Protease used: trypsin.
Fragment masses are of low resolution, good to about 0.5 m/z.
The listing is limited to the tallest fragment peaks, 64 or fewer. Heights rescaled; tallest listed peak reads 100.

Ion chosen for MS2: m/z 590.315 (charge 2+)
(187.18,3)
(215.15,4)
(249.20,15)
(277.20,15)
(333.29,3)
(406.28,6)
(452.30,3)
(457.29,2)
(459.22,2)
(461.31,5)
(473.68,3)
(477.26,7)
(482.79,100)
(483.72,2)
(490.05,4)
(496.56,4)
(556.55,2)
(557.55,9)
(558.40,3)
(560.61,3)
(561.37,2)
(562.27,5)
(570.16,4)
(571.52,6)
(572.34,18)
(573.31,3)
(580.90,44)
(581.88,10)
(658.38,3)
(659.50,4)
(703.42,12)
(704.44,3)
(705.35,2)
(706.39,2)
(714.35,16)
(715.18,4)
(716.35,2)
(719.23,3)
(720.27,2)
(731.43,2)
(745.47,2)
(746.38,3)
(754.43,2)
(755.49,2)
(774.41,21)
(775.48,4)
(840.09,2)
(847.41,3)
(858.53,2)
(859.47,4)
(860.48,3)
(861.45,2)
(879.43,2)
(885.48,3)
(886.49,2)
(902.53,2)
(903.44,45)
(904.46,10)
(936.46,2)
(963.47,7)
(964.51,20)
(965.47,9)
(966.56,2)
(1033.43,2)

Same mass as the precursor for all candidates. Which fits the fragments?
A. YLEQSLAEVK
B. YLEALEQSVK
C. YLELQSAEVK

The answer is B.

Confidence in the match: 0.99
Ions assigned: 249.20 a2, 277.20 b2, 333.29 y3, 406.28 b3, 452.30 y8++, 459.22 b4-H2O, 461.31 y4, 477.26 b4, 572.34 b5-H2O or y5-H2O, 580.90 precursor-H2O++, 703.42 y6, 704.44 y6 13C, 774.41 y7, 775.48 y7 13C, 847.41 b7, 885.48 y8-H2O, 903.44 y8, 904.46 y8 13C